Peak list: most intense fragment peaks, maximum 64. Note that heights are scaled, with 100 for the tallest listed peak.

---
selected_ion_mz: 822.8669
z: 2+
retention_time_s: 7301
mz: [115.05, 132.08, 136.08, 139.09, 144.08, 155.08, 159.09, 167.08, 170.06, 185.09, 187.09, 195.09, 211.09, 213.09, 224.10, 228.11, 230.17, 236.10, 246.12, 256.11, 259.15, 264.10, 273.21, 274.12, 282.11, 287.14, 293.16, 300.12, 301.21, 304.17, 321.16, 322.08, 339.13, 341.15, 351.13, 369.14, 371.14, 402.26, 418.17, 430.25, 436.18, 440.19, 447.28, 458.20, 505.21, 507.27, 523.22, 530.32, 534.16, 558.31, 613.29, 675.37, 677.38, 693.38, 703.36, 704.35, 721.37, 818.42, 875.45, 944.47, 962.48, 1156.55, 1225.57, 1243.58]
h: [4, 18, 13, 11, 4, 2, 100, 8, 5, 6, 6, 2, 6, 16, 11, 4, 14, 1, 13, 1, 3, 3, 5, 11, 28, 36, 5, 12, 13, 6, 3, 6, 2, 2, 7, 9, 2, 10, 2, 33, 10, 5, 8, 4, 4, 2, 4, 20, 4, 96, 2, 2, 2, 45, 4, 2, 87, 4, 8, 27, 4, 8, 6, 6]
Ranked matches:
* [+229.1629]-AEQYPGS[+79.9663]PDSWV - more likely than not
* [+229.1629]-AEQYPGSPDS[+79.9663]WV - less likely
These differ only in where the modification sits.
Labelled peaks, taking the likeliest candidate: immonium Y at 136.08, internal PG at 155.08, immonium W at 159.09, internal PD-CO at 185.09, internal PD at 213.09, intact tag at 230.17, internal SW-CO at 246.12, internal SW-H2O at 256.11, a1 at 273.21, internal SW at 274.12, internal PDS-H2O at 282.11, internal PDS at 300.12, b1 at 301.21, y2 at 304.17, internal PGS[+79.9663] at 322.08, a2 at 402.26, b2 at 430.25, a3 at 530.32, internal PGS[+79.9663]PD at 534.16, b3 at 558.31, a4 at 693.38, b4-H2O at 703.36, b4-NH3 at 704.35, b4 at 721.37, b5 at 818.42, b6 at 875.45, b7-H3PO4 at 944.47, b9-H3PO4 at 1156.55, b10-H3PO4 at 1243.58

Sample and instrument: Source organism: Mus musculus. Sample details: method: TMT labelled, phosphopeptide enrichment, LC-MS/MS. The proteins were cleaved with trypsin. Fragment ions were generated by HCD.